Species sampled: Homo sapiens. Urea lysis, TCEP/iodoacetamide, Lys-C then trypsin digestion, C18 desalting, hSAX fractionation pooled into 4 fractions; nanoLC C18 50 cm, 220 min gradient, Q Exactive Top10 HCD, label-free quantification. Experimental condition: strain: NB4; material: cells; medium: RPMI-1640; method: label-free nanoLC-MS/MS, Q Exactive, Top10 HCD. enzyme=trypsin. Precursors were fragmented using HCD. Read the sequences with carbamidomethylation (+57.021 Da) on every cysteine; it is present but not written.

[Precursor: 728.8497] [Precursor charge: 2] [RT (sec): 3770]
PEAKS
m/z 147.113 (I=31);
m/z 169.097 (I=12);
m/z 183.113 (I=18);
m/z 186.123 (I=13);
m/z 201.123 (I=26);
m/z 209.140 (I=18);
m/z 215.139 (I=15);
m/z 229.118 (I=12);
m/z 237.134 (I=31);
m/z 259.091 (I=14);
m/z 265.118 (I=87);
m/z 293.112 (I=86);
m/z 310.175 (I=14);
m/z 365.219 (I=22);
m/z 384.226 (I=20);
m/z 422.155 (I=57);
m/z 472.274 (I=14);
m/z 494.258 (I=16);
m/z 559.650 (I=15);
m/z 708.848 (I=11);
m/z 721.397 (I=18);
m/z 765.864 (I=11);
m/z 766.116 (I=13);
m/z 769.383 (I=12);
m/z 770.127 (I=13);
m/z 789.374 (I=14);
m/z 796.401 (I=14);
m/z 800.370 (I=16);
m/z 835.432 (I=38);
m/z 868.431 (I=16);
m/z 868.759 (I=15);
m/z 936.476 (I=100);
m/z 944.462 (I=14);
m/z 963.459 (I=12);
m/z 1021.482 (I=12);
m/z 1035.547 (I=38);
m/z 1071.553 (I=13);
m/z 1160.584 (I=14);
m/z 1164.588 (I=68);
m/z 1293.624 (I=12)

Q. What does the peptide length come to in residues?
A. Residue count: 12.

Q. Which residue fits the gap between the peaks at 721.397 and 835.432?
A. The difference is 114.035, which corresponds to asparagine (N), residue mass 114.043.

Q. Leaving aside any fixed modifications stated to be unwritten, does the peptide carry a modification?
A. Yes, deamidation on Q2.

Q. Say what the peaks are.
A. y1 = 147.113, y3 = 365.219, y4 = 494.258, y6 = 721.397, y7 = 835.432, y8 = 936.476, y9 = 1035.547, y10 = 1164.588, y11 = 1293.624, b2 = 293.112, b3 = 422.155, y2-NH3 = 201.123, a2 = 265.118, internal EV = 229.118, internal Q(+0.98)E = 259.091

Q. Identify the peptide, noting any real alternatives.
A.
1) YQ(+0.98)EVTNNLEFAK (confidence 0.99)

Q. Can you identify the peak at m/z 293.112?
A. It is b2 at m/z 293.112: the first 2 residues (YQ), charge 1+.